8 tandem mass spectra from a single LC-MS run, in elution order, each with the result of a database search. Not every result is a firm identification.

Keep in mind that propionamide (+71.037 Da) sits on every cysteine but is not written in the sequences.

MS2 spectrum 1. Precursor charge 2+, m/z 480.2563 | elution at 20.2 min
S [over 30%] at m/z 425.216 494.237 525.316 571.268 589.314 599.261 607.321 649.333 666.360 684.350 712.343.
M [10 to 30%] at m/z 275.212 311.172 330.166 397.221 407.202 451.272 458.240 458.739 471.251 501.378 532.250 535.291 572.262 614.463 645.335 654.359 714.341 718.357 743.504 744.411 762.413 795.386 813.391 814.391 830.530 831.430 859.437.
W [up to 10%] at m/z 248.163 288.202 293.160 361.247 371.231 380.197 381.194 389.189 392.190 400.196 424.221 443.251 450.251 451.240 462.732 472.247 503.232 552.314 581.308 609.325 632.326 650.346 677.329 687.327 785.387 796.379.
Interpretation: QS[Dehydrated]LNCLTK (prob. 0.90)
Chemical formula: C40H70N12O13S
Organism: Homo sapiens
Peak assignments:
248.16: y(2)+
293.16: b(3)-H2O+
311.17: b(3)+
361.25: y(3)+
397.22: a(4)+
407.20: b(4)-H2O+
425.22: b(4)+
471.25: precursor-H2O++
503.23: int(NCLT)
535.29: y(4)+
571.27: a(5)+
599.26: b(5)+
649.33: y(5)+
684.35: a(6)+
712.34: b(6)+
744.41: y(6)-H2O+
762.41: y(6)+
795.39: b(7)-H2O+
796.38: b(7)-NH3+
813.39: b(7)+
831.43: y(7)+

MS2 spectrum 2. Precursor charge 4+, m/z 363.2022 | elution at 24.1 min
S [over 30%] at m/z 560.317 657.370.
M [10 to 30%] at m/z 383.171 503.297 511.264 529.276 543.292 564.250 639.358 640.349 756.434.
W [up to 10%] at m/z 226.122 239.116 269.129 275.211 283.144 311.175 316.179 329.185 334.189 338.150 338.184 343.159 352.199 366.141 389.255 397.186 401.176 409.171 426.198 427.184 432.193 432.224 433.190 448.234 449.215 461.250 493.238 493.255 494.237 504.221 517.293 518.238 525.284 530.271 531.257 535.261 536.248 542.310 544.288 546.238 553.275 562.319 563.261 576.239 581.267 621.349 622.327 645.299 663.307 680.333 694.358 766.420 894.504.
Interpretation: LDNITHVPGGGNKK (prob. 0.99)
Chemical formula: C62H104N20O20
Organism: Homo sapiens
Peak assignments:
239.12: int(TH)
275.21: y(2)+
311.18: int(VPGG)
329.19: y(7)++
334.19: int(HVP)
338.18: int(THV)
343.16: b(3)+
352.20: int(ITH)
383.17: int(PGGGN)
389.26: y(3)+
503.30: y(5)+
511.26: int(PGGGNK)
543.29: y(6)-NH3+
560.32: y(6)+
640.35: y(7)-NH3+
657.37: y(7)+
694.36: b(6)+
756.43: y(8)+

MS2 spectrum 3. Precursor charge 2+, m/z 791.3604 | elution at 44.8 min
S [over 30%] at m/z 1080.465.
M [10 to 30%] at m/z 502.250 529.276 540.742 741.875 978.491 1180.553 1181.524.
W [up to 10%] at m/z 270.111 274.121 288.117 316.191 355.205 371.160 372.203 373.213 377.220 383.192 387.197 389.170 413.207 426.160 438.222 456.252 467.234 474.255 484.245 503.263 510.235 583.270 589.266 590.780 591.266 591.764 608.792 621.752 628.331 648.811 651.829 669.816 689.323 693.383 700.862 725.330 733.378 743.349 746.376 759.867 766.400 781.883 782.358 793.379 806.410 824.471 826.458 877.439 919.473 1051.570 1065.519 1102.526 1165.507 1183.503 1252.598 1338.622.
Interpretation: ADTLTPEECQ[Deamidated]QFK (prob. 0.35) / ADTLTPEECQQ[Deamidated]FK (prob. 0.30)
Peak assignments, assuming the first:
270.11: b(3)-H2O+
288.12: b(3)+
383.19: b(4)-H2O+
474.26: a(5)+
484.25: b(5)-H2O+
502.25: b(5)+
540.74: y(8)++
591.27: y(9)++
689.32: y(11)-H2O++
725.33: y(5)+
782.36: precursor-H2O++
1080.47: y(8)+
1181.52: y(9)+

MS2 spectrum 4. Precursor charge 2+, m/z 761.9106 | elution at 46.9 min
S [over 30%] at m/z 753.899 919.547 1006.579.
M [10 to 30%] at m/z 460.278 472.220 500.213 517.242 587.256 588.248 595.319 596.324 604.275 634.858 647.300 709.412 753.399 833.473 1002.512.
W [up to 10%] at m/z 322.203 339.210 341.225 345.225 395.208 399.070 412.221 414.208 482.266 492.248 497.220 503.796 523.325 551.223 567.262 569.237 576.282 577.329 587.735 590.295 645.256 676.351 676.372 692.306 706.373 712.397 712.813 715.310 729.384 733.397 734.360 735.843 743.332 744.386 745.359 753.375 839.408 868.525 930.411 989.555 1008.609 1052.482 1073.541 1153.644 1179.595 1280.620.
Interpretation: GPTNFSPIINHVAR (prob. 0.99)
Chemical formula: C68H107N21O19
Organism: Homo sapiens
Peak assignments:
345.23: y(3)+
460.28: y(8)++
500.21: b(5)-NH3+
503.80: y(9)++
517.24: b(5)+
576.28: a(6)+
577.33: y(10)++
596.32: y(5)+
604.28: b(6)+
709.41: y(6)+
733.40: y(13)++
753.40: precursor-NH3++
919.55: y(8)+
989.56: y(9)-NH3+
1006.58: y(9)+
1153.64: y(10)+

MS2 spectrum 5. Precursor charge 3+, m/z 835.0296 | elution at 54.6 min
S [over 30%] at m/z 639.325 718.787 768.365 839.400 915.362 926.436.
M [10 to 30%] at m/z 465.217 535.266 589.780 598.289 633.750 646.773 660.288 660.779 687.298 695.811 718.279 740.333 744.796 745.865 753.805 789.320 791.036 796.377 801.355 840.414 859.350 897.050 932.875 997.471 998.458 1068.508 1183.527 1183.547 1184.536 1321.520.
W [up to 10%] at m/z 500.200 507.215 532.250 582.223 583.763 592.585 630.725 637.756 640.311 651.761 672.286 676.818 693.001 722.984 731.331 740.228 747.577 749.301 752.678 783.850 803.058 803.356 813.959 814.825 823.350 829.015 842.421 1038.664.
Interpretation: TATCHSSSS[Phospho]PPIDAASAEPYGFR (prob. 0.35) / TATCHSS[Phospho]SSPPIDAASAEPYGFR (prob. 0.15) / TATCHSSS[Phospho]SPPIDAASAEPYGFR (prob. 0.15) / T[Phospho]ATCHSSSSPPIDAASAEPYGFR (prob. 0.10)
Peak assignments, assuming the first:
583.76: y(11)-NH3++
639.33: y(5)+
640.31: y(12)-NH3++
651.76: b(12)-H2O++
660.78: b(12)++
672.29: b(6)+
718.28: b(13)++
718.79: b(13)++ isotope
740.33: b(15)-H3PO4++
744.80: b(14)-H2O++
745.87: y(14)++
753.81: b(14)++
768.37: y(6)+
783.85: b(16)-H3PO4++
789.32: b(15)++
829.02: precursor-H2O+++
839.40: y(7)+
859.35: b(17)-H2O++
915.36: b(9)-H3PO4+
926.44: y(8)+
932.88: b(18)++
997.47: y(9)+
1068.51: y(10)+
1183.55: y(11)+

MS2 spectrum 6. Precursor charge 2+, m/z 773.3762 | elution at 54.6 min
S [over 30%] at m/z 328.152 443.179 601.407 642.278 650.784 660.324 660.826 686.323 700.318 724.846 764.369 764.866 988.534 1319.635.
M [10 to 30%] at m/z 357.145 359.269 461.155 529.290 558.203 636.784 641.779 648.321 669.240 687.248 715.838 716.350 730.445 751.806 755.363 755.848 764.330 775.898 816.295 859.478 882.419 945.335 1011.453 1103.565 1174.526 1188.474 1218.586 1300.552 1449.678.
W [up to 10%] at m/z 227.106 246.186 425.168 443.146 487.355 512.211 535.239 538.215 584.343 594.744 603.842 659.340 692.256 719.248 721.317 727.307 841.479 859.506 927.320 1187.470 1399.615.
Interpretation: PETDDEEENKLVK (prob. 0.99)
Chemical formula: C64H104N16O28
Organism: Homo sapiens
Peak assignments:
227.11: b(2)+
246.19: y(2)+
328.15: b(3)+
359.27: y(3)+
425.17: b(4)-H2O+
443.18: b(4)+
461.16: int(ETDD)
487.36: y(4)+
558.20: b(5)+
601.41: y(5)+
641.78: b(11)-H2O++
642.28: b(11)-NH3++
650.78: b(11)++
660.32: y(11)++
660.83: y(11)++ isotope
669.24: b(6)-H2O+
687.25: b(6)+
700.32: b(12)++
715.84: y(12)-H2O++
724.85: y(12)++
730.45: y(6)+
764.37: precursor-H2O++
764.87: precursor-NH3++
816.30: b(7)+
841.48: y(7)-H2O+
859.48: y(7)+
927.32: b(8)-H2O+
945.34: b(8)+
988.53: y(8)+
1103.57: y(9)+
1187.47: b(10)+
1218.59: y(10)+
1300.55: b(11)+
1319.64: y(11)+
1399.62: b(12)+

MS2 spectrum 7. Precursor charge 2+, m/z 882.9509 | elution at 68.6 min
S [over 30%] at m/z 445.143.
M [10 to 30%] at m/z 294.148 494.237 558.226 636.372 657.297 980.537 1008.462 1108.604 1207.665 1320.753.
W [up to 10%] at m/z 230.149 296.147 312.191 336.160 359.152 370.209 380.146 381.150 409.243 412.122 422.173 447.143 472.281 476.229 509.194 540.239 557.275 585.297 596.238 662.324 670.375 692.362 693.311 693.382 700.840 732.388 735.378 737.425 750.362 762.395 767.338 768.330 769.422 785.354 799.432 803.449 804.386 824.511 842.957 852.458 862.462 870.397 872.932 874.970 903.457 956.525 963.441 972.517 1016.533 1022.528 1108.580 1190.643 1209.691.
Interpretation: no peptide assigned

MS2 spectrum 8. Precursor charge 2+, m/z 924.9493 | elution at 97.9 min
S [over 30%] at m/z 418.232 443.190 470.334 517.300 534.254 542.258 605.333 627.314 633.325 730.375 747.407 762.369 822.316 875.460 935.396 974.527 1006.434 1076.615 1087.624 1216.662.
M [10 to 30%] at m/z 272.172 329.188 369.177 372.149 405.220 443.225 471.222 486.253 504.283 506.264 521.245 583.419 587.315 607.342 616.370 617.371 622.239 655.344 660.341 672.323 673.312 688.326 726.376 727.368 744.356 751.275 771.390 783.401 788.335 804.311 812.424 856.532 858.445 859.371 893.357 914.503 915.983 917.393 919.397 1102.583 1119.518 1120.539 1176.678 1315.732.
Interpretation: FDTEEEAIAIANAADVGL (prob. 0.90)
Chemical formula: C80H125N19O31
Organism: Homo sapiens
Peak assignments:
622.24: b(5)+
730.38: y(8)+
751.28: b(6)+
804.31: b(7)-H2O+
822.32: b(7)+
914.50: y(10)+
917.39: b(8)-H2O+
935.40: b(8)+
1006.43: b(9)+
1119.52: b(10)+

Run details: The analysed material came from Homo sapiens. The sample: material: cerebral cortex; clinical group: Alzheimer disease; extract: sarkosyl-insoluble fraction. Proteins were digested with trypsin. MS instrument: timsTOF Pro.